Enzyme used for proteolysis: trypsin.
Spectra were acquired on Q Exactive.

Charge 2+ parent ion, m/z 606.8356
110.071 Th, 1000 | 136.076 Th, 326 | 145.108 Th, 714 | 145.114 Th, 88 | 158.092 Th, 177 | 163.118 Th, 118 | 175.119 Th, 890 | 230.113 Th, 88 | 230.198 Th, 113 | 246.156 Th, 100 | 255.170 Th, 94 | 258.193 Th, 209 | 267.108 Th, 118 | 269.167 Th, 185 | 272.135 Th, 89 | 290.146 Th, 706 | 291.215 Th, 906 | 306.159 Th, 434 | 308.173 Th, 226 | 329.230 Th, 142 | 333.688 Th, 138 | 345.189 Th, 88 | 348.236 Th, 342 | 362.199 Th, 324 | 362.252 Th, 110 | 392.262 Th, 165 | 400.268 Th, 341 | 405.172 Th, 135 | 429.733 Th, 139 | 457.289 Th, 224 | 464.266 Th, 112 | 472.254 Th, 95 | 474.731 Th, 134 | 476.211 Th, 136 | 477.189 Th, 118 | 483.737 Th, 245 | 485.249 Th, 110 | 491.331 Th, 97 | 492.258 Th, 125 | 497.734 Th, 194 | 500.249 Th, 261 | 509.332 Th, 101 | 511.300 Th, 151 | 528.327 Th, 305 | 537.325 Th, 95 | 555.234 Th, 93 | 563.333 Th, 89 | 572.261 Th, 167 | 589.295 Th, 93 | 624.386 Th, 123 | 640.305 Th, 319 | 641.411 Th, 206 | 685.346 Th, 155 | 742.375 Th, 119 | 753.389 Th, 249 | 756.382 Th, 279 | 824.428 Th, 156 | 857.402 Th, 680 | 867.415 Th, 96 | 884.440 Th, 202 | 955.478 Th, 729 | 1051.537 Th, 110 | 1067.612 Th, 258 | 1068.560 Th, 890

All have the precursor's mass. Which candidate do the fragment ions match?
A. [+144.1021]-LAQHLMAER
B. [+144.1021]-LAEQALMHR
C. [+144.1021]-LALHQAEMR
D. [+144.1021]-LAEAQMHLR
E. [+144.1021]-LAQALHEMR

[+144.1021]-LAQALHEMR, option E. b and y ion matches: 7 for A, 5 for B, 6 for C, 5 for D and 12 for E.

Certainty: 0.99
Identified fragments: y1 at 175.119; y2 at 306.159; y4 at 572.261; y5 at 685.346; y6 at 756.382; y7 at 884.440; y8 at 955.478; b1 at 258.193; b2 at 329.230; b3 at 457.289; b4 at 528.327; b5 at 641.411; y1-NH3 at 158.092; y4-NH3 at 555.234; y7-NH3 at 867.415; b4-NH3 at 511.300; b5-NH3 at 624.386; a1 at 230.198; imm H at 110.071; cleaved tag at 145.108